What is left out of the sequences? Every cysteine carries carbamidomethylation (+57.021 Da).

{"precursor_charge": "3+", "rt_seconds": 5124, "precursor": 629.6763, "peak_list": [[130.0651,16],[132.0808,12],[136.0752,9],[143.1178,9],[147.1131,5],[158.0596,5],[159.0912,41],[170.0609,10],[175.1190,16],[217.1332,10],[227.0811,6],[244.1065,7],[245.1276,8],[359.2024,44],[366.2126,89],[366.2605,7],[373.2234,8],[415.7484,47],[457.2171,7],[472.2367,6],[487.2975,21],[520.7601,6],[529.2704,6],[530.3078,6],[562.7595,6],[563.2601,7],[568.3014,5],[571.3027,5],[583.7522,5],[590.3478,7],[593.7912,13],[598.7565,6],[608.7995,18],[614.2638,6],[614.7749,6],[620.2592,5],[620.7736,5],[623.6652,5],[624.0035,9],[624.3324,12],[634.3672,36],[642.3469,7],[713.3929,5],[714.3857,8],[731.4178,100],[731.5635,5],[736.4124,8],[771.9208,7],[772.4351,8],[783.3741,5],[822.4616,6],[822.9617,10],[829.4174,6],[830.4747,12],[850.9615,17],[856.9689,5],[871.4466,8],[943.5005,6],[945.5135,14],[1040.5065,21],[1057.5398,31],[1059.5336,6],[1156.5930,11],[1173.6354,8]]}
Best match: WGTAGLKDIDVPFKPSR (firm)
Elemental formula: C87H135N23O24
Monoisotopic mass: 1886.0050 Da
Intensity explained: 73%
Backbone bonds with an ion: 13 of 16
Source protein: Aconitate hydratase (BATR1942_07030, A0ABM5LX00)
Residues the ladder does not order: G5-K7, P15-S16
Fragment annotation:
mz,ion
175.1190,y1
359.2024,y3
487.2975,y4
634.3672,y5
731.4178,y6
366.2126,y6^2+
830.4747,y7
415.7484,y7^2+
945.5135,y8
1173.6354,y10
736.4124,y13^2+
771.9208,y14^2+
822.4616,y15^2+
850.9615,y16^2+
244.1065,b2
714.3857,b7
829.4174,b8
1057.5398,b10
529.2704,b10^2+
1156.5930,b11
856.9689,b16^2+
245.1276,y2-17
642.3469,y11-18^2+
1040.5065,b10-17
520.7601,b10-17^2+
623.6652,precursor-18^3+
624.0035,precursor-17^3+
373.2234,internal PFK
472.2367,internal KDID
159.0912,imm. W
624.3324,precursor-17^3+ iso1
822.9617,y15^2+ iso1

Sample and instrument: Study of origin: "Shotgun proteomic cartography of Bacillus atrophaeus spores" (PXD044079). Source organism: Bacillus atrophaeus ATCC 9372. Sample conditions: strain: ATCC 9372; material: spores; extract: SDS-PAGE single band, trypsin digest. enzyme=trypsin. The mass spectrometer used for acquisition was Q Exactive HF.